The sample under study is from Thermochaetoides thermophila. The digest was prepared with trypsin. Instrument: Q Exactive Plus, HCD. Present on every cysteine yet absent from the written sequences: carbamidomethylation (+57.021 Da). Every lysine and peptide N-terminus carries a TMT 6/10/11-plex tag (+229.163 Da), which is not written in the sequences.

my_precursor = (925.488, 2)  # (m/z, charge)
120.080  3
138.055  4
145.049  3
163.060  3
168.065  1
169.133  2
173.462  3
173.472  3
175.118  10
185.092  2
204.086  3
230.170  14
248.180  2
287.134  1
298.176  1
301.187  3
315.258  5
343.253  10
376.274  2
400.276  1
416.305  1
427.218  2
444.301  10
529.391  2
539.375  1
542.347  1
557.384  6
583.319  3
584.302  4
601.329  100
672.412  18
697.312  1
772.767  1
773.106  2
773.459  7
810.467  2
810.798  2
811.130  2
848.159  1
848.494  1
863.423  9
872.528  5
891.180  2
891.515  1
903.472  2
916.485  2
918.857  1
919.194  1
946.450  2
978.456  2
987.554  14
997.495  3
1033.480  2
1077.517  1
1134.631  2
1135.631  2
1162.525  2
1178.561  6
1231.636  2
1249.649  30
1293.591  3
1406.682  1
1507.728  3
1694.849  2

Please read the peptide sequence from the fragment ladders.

The precursor ion (m/z 925.488, charge 2+) has a neutral mass of 1848.961 Da.

Beginning at water plus a proton (19.018), read the y ions from the C-terminus:
y1 175.118: +156.100 = R
y 601.329: +426.211 = residues not identified by this step
y 863.423: +262.094 = perhaps D + F, or M + M (order unknown)
y 978.456: +115.033 = D
y 1077.517: +99.061 = V
y 1178.561: +101.044 = T
y 1293.591: +115.030 = D
y 1406.682: +113.091 = L/I
y 1507.728: +101.046 = T
Subtracting the last y ion from MH+: 342.24 = L/I with the terminal +229.16

b ladder, read from the N-terminal end, beginning with a proton (1.007):
b1 343.253: +342.246 = L/I with the terminal +229.16
b2 444.301: +101.048 = T
b3 557.384: +113.083 = L/I
b4 672.412: +115.028 = D
b5 773.459: +101.047 = T
b6 872.528: +99.069 = V
b7 987.554: +115.026 = D
b8 1134.631: +147.077 = F
b9 1249.649: +115.018 = D

These steps get as far as LTLDTVDFD[gap 426.211]R, leaving the gaps open. Any L could be I.

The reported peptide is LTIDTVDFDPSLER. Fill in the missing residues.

Gap 426.211 -> PSLE (426.211)
Whole peptide: calculated 1848.967 Da, measured 1848.961.

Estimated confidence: very high, 99%
Fragment annotation:
ion	m/z
y1+	175.118
y5+	601.329
y7+	863.423
y8+	978.456
y9+	1077.517
y10+	1178.561
y11+	1293.591
y12+	1406.682
y13+	1507.728
b1+	343.253
b2+	444.301
b3+	557.384
b4+	672.412
b5+	773.459
b6+	872.528
b7+	987.554
b8+	1134.631
b9+	1249.649
y2-NH3+	287.134
y5-H2O+	583.319
y5-NH3+	584.302
b3-H2O+	539.375
b9-H2O+	1231.636
a1+	315.258
a2+	416.305
a3+	529.391
precursor-H2O++	916.485
internal-PS	185.092
internal-PSL	298.176
internal-PSLE	427.218
imm. F	120.080
intact tag	230.170
b8+ M+1	1135.631